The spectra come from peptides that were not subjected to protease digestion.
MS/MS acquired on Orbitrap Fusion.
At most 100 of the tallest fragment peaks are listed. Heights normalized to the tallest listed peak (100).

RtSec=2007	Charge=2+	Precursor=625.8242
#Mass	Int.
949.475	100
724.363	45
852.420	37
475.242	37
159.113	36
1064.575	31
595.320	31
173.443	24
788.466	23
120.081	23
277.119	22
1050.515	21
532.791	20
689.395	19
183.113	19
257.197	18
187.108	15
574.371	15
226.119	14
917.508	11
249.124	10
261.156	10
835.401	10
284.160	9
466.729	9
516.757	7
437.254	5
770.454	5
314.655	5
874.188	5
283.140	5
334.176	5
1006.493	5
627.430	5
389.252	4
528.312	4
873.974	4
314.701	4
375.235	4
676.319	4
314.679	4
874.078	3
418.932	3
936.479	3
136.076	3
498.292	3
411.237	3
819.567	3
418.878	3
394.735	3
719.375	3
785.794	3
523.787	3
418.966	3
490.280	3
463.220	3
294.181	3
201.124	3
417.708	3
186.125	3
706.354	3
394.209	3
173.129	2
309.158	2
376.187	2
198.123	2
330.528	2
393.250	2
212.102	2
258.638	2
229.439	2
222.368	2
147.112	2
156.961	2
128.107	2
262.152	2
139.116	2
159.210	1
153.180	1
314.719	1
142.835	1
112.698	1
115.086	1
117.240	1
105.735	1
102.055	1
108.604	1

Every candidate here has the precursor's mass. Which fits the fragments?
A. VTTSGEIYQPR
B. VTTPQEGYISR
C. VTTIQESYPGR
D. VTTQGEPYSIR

B
Matched b and y fragment ions: 4 for A, 9 for B, 4 for C and 5 for D.

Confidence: near certain
Peak labels: 102.06: immonium E, 136.08: immonium Y, 173.13: a2, 183.11: b2-H2O, 198.12: int. PQ-CO, 201.12: b2, 226.12: int. PQ, 262.15: y2, 284.16: b3-H2O, 375.24: y3, 417.71: y7-H2O²⁺, 466.73: y8-NH3²⁺, 475.24: y8²⁺, 516.76: y9-H2O²⁺, 595.32: y5, 706.35: y6-H2O, 724.36: y6, 835.40: y7-NH3, 852.42: y7, 949.48: y8, 1050.52: y9
Looks chimeric with: SVFEVDGKKNK, charge 2, m/z 625.84; its peaks: 147.11: y1, 187.11: b2, 261.16: y2, 334.18: b3, 389.25: y3, 463.22: b4, 574.37: y5, 689.40: y6, 788.47: y7, 917.51: y8, 1064.58: y9